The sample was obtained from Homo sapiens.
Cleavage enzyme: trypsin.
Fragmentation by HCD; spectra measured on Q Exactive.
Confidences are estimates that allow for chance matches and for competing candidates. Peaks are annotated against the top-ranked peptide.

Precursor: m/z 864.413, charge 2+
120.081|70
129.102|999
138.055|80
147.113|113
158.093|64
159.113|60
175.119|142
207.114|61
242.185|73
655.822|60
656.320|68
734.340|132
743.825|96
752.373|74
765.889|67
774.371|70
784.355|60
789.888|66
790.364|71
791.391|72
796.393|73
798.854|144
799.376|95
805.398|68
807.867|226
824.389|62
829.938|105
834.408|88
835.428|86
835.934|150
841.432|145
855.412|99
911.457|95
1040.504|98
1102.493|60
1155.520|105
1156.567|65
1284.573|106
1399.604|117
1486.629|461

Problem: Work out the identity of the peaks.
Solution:
mz,ion
911.457,y(7)
1040.504,y(8) +E
1155.520,y(9) +D
1284.573,y(10) +E
1399.604,y(11) +D
1486.629,y(12) +S
743.825,y(12)++
807.867,y(13)++ +K
242.185,b(2) +LK
1102.493,b(9)
734.340,b(12)++ +VHE
798.854,b(13)++ +E
855.412,parent-H2O++

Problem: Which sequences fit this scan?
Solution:
  LKSDEDEERVHEEL (confident)